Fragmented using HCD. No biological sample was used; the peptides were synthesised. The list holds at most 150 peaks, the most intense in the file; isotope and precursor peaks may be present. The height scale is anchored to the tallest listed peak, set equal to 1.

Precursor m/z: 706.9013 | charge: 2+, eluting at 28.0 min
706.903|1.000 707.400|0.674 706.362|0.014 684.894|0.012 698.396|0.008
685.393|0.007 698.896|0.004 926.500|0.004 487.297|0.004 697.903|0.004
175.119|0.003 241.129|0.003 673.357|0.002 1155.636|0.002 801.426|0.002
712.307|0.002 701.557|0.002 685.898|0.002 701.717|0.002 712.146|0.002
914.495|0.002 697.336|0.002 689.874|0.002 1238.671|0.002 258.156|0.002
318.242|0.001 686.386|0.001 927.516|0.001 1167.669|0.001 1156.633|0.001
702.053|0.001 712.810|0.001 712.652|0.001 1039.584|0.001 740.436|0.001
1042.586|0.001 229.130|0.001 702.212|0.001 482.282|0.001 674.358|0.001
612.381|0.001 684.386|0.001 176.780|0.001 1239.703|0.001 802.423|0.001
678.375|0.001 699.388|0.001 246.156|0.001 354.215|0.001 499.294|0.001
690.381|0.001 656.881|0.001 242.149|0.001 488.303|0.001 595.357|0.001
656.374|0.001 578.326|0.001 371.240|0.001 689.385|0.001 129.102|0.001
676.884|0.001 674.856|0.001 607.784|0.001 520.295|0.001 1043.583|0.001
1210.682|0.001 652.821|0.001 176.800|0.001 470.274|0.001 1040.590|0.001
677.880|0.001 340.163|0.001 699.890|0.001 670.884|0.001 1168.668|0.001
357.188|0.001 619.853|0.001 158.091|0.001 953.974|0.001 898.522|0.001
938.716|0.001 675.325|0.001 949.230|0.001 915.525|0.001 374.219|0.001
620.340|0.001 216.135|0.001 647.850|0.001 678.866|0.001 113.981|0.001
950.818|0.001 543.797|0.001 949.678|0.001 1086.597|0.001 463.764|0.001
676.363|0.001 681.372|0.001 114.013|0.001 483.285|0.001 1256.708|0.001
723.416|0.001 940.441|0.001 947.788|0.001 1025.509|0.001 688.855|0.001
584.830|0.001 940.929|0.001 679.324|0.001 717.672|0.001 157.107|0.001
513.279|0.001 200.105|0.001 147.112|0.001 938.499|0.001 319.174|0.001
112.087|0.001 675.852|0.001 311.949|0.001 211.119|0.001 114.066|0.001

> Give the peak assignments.
mz,ion
112.087,immonium R-NH3
157.107,y1-H2O
158.091,y1-NH3
175.119,y1
229.130,y2-NH3
241.129,b2-NH3
242.149,LQ internal
246.156,y2
258.156,b2
354.215,b3-NH3
357.188,y3-NH3
371.240,b3
374.219,y3
463.764,b8++
470.274,y4-NH3
487.297,y4
488.303,y4 isotope
499.294,b4
513.279,y9-NH3++
520.295,b9++
578.326,y10++
595.357,b5-NH3
612.381,b5
619.853,b11++
656.374,y11++
656.881,y11++ isotope
673.357,y6
674.358,y6 isotope
697.903,p-H2O++
698.396,p-NH3++
698.896,p-NH3++ isotope
706.903,p++
707.400,p++ isotope
723.416,b6-NH3
740.436,b6
801.426,y7
802.423,y7 isotope
914.495,y8
926.500,b8
1039.584,b9
1040.590,b9 isotope
1155.636,y10
1156.633,y10 isotope
1167.669,b10
1168.668,b10 isotope
1210.682,a11
1238.671,b11

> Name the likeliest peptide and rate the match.
#1 TRLQLQGELQAR, probability 99%

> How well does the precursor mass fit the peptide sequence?
We calculate m/z 706.9021, so the error is -1.1 ppm.

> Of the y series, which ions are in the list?
y1, y2, y3, y4, y6, y7, y8, y10 and y11.

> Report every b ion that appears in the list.
b2, b3, b4, b5, b6, b8, b9, b10 and b11.

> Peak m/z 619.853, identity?
That peak, m/z 619.853, is b11++: the first 11 residues (TRLQLQGELQA), charge 2+.